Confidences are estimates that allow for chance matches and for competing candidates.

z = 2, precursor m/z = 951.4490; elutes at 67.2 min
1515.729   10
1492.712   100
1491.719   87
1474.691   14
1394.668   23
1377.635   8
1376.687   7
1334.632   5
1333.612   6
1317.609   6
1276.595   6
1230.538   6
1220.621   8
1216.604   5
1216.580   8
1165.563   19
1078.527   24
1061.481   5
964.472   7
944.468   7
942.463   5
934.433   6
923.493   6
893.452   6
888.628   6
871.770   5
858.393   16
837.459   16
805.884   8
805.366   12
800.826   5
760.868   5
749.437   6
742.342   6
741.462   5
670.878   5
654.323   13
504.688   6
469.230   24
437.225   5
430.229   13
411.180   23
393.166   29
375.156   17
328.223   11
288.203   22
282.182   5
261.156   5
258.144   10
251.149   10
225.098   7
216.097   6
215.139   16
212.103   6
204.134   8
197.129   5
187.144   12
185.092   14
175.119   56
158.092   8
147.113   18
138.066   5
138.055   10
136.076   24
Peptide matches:
1. WSHPTQSNATLNQFDR (prob. 99%)
Molecular formula: C82H120N26O27 | Theoretical neutral mass: 1900.8816 Da | Share of listed intensity explained: 50% | Cleavages seen: 8 of 15 | Taxon: Schistosoma mansoni | Order not fixed by the main ion series: S2-H3, T5-Q6, T10-D15
Fragment ions: 1492.712 (y13+i), 1491.719 (y13), 175.119 (y1), 393.166 (b3-18), 1078.527 (y9), 411.180 (b3), 1394.668 (y12), 1165.563 (y10), 858.393 (y15(2+)), 1474.691 (y13-17), 158.092 (y1-17), 805.884 (y14-18(2+)), 1377.635 (y12-17), 964.472 (y8), 1276.595 (y11-17), 893.452 (y7)

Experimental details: Species: Schistosoma mansoni. Sample details: material: male head; time: adult, 45 days after mouse infection; sex: male. Proteolytic enzyme: trypsin.